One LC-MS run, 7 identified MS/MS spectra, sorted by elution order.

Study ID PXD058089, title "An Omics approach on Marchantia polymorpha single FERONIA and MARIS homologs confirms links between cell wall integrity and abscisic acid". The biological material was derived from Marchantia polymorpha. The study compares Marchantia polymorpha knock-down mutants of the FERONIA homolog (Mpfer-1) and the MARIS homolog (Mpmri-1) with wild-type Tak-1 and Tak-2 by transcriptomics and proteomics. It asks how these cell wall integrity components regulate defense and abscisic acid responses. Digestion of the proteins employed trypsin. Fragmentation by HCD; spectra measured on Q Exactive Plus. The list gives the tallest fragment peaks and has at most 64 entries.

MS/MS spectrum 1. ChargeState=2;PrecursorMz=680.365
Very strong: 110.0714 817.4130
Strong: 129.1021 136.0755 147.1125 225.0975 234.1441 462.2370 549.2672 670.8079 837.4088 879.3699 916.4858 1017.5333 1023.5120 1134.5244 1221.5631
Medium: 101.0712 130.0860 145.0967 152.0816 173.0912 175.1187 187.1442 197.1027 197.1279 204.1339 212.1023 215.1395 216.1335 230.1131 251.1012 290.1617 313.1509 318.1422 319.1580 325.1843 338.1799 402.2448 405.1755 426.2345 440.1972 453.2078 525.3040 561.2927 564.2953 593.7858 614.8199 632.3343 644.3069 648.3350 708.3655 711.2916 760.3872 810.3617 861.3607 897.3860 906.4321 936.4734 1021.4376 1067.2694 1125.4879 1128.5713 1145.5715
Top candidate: LTQTVGQTEGGLR
Chance of being right: 0.99
Bond coverage: 8 of 12; Residues whose order the peaks leave open: L1-T2, T8-E9, G10-L12
Peak identities:
mz,ion
101.07,imm Q
175.12,y1
187.14,a2
197.13,b2-H2O
215.14,b2
325.18,b3-H2O
402.24,y4
426.23,b4-H2O
525.30,b5-H2O
564.30,y11-H2O^2+
614.82,y12-H2O^2+
632.33,y6
760.39,y7
817.41,y8
916.49,y9
1017.53,y10
1128.57,y11-NH3
1145.57,y11
Probably co-isolated: HSLDEEVSPMSK (2+), giving y1 147.11, b2 225.10, y2 234.14, b3 338.18, b4 453.21, y4 462.24, y5 549.27, y6 648.34, b6 711.29, b7 810.36, b8 897.39, b10 1125.49, y10 1134.52, y11 1221.56

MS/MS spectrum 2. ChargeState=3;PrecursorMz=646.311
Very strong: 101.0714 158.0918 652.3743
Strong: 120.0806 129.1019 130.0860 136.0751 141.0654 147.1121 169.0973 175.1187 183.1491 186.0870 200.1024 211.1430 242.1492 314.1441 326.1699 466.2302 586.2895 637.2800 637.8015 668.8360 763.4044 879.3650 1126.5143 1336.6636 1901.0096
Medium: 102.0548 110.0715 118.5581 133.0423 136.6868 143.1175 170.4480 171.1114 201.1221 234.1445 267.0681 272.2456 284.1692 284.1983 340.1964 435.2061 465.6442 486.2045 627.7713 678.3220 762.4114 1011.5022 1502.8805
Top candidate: NAQGETPIDC[Carbamidomethyl]AQPTLGHK
Chance of being right: 0.90
Bond coverage: 8 of 17; Residues whose order the peaks leave open: N1-A2, G4-T6, P7-I8, C10-Q12, P13-G16
Peak identities:
mz,ion
101.07,imm Q
102.05,imm E
110.07,imm H
129.10,y1-H2O
130.09,y1-NH3
133.04,imm C(cam)
147.11,y1
158.09,a2
186.09,b2
284.17,y2
314.14,b3
326.17,int PID
652.37,y6
668.84,y12^2+
762.41,y7-H2O
763.40,y7-NH3
1011.50,y9
1126.51,y10
1336.66,y12

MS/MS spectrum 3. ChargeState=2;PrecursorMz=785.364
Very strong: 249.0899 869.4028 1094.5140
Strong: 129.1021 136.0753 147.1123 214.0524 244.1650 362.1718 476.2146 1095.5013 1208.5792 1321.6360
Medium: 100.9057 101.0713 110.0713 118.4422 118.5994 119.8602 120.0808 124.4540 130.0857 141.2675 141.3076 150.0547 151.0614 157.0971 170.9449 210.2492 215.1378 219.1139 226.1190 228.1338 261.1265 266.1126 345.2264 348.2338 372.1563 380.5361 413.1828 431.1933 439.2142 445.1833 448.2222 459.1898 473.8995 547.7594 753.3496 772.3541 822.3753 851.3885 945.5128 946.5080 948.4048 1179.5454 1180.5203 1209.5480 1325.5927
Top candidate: TM[Oxidation]INPQPGFEYEK
Chance of being right: 0.99
Bond coverage: 7 of 12; Residues whose order the peaks leave open: T1-M2, P5-Q6, G8-E10, Y11-E12
Peak identities:
mz,ion
101.07,imm Q
120.08,imm F
129.10,y1-H2O
130.09,y1-NH3
136.08,imm Y
147.11,y1
226.12,int PQ
228.13,int IN
249.09,b2
261.13,int M[Oxidation]I
362.17,b3
431.19,int PGFE
439.21,y3
448.22,a4
459.19,b4-NH3
476.21,b4
547.76,y9^2+
772.35,y6
851.39,y7-H2O
869.40,y7
1094.51,y9
1321.64,y11

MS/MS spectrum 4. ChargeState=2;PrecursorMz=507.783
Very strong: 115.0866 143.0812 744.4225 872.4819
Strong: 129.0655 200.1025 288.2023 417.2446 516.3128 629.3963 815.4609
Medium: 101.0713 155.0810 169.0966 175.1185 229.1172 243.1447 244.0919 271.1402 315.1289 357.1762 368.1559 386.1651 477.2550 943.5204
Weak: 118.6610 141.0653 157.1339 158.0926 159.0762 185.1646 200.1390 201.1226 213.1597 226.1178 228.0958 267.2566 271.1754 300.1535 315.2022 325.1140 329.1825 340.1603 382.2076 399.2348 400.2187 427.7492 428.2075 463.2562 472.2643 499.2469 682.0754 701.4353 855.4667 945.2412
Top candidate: AAGADLVELR
Chance of being right: 0.99
Bond coverage: 9 of 9; Residues whose order the peaks leave open: none
Peak identities:
mz,ion
101.07,int AG-CO
115.09,a2
129.07,int AG
143.08,b2
158.09,y1-NH3
175.12,y1
185.16,int LV-CO
200.10,b3
201.12,int DL-CO
213.16,int LV
229.12,int DL
243.14,a4
244.09,int GAD
271.14,b4
271.18,y2-NH3
288.20,y2
300.15,int ADL
315.13,int AGAD
315.20,y5^2+
357.18,int GADL
368.16,b5-H2O
386.17,b5
399.23,y3-H2O
400.22,y3-NH3
417.24,y3
463.26,y9-H2O^2+
472.26,y9^2+
499.25,b6
516.31,y4
629.40,y5
744.42,y6
815.46,y7
872.48,y8
943.52,y9

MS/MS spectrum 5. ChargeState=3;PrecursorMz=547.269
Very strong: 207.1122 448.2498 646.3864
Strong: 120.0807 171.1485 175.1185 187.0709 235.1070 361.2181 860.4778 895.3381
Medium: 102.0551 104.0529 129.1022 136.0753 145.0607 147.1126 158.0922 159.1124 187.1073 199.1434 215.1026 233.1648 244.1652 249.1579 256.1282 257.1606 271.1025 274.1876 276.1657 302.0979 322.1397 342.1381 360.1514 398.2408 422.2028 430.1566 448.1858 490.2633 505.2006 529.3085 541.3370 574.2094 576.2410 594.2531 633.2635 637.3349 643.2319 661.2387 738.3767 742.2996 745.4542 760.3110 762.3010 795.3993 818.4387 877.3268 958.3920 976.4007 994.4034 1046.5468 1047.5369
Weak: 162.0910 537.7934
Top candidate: SFSGSGAGEDVVVSSVR
Chance of being right: 0.99
Bond coverage: 10 of 16; Residues whose order the peaks leave open: S1-F2, G4-A7, G8-E9
Peak identities:
mz,ion
102.06,imm E
120.08,imm F
145.06,int SG
158.09,y1-NH3
159.11,int VS-CO
171.15,int VV-CO
175.12,y1
187.07,int GE
187.11,int VS
199.14,int VV
207.11,a2
215.10,int DV
235.11,b2
257.16,y2-NH3
274.19,y2
302.10,int GED
322.14,b3
361.22,y3
448.19,b5-H2O
448.25,y4
505.20,b6-H2O
529.31,y5-H2O
576.24,b7-H2O
594.25,b7
633.26,b8-H2O
646.39,y6
745.45,y7
762.30,b9-H2O
860.48,y8
877.33,b10-H2O
895.34,b10
976.40,b11-H2O
994.40,b11
1046.55,y10

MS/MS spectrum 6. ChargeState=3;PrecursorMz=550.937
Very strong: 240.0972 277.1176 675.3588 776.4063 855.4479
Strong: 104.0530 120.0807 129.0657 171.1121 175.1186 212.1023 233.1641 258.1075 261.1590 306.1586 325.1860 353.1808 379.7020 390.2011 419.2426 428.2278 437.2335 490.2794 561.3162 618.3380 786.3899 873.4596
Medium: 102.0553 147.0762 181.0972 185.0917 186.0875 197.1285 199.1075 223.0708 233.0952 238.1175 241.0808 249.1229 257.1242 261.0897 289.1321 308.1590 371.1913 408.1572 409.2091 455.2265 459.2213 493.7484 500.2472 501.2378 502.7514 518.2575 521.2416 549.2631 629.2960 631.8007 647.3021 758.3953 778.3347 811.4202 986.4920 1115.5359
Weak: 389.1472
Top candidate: EQIFEMPTGGAAIMR
Chance of being right: 0.99
Bond coverage: 13 of 14; Residues whose order the peaks leave open: E1-Q2
Peak identities:
mz,ion
102.06,a1
104.05,imm M
120.08,imm F
129.07,int GA
171.11,int PT-CO
175.12,y1
181.10,int PT-H2O
186.09,int GGA
199.11,int PT
233.10,int EM-CO
233.16,int IF-CO
240.10,b2-H2O
241.08,b2-NH3
249.12,int FE-CO
257.12,int GGAA
258.11,b2
261.09,int EM
261.16,int IF
277.12,int FE
289.13,y2-NH3
306.16,y2
353.18,b3-H2O
371.19,b3
379.70,y8-H2O^2+
390.20,int IFE
408.16,int FEM
419.24,y3
428.23,y9-H2O^2+
437.23,y9^2+
455.23,int PTGGAA
490.28,y4
493.75,y10-H2O^2+
500.25,b4-H2O
501.24,b4-NH3
502.75,y10^2+
518.26,b4
521.24,int IFEM
561.32,y5
618.34,y6
629.30,b5-H2O
631.80,y12-H2O^2+
647.30,b5
675.36,y7
758.40,y8-H2O
776.41,y8
778.33,b6
855.45,y9-H2O
873.46,y9
986.49,y10-H2O
1115.54,y11-H2O

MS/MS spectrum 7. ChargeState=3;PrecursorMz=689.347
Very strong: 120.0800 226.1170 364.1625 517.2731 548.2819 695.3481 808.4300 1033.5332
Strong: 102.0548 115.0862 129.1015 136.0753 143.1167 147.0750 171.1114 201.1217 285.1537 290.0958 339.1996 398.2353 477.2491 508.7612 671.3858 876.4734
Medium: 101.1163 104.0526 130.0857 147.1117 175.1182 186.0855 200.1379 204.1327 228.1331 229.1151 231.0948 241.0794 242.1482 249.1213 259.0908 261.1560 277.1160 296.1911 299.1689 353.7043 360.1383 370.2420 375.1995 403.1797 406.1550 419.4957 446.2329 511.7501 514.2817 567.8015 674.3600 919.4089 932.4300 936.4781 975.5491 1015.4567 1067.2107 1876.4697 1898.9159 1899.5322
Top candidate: VANLFEEETPQLFALC[Carbamidomethyl]GK
Chance of being right: 0.99
Bond coverage: 12 of 17; Residues whose order the peaks leave open: V1-A2, F5-E8, P10-Q11
Peak identities:
mz,ion
102.05,imm E
120.08,imm F
129.10,y1-H2O
130.09,y1-NH3
143.12,a2
147.11,y1
171.11,b2
186.09,int AN
200.14,int NL-CO
204.13,y2
226.12,int PQ
228.13,int NL
231.09,int ET
241.08,int EE-H2O
242.15,int QL
249.12,int FE-CO
259.09,int EE
261.16,int LF
277.12,int FE
285.15,b3
299.17,int ANL
339.20,int PQL
360.14,int EET
364.16,y3
370.24,a4
375.20,int NLF
398.24,b4
406.16,int FEE
446.23,int ANLF
477.25,y4
508.76,y9-NH3^2+
517.27,y9^2+
548.28,y5
567.80,y10^2+
695.35,y6
808.43,y7
932.43,b8
1015.46,b9-H2O
1033.53,y9